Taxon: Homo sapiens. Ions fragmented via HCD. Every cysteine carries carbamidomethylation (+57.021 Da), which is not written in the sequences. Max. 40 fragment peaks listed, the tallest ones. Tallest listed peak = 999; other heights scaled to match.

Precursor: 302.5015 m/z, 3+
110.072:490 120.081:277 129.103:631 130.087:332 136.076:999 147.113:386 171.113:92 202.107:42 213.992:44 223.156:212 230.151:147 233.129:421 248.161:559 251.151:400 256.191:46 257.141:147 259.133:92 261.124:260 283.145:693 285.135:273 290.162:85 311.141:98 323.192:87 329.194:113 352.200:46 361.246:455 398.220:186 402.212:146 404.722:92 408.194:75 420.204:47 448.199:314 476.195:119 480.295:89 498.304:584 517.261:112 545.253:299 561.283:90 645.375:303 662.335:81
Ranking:
#1 PYFHITK (confidence 99%)
Formula: C45H64N10O10; Monoisotopic mass: 904.4807 Da; Precursor mass error: +2.2 ppm; Cleavages seen: 6 of 6; Protein match: Conserved oligomeric Golgi complex subunit 8 (COG8, Q96MW5); Protein positions: 267-273; Protein's organism: Homo sapiens; Residues whose order the peaks leave open: none
Fragment ions: 136.076 is Imm-Y | 283.145 is YF-CO internal | 129.103 is y1-H2O | 498.304 is y4 | 248.161 is y2 | 110.072 is Imm-H | 361.246 is y3 | 233.129 is a2 | 251.151 is HI internal | 147.113 is y1 | 130.087 is y1-NH3 | 448.199 is YFH internal | 645.375 is y5 | 545.253 is b4 | 120.081 is Imm-F | 285.135 is FH internal | 261.124 is b2 | 223.156 is HI-CO internal | 398.220 is FHI internal | 257.141 is FH-CO internal | 230.151 is y2-H2O | 517.261 is a4 | 311.141 is YF internal | 404.722 is y6++ | 561.283 is YFHI internal | 480.295 is y4-H2O | 323.192 is y5++ | 408.194 is b3 | 352.200 is HIT internal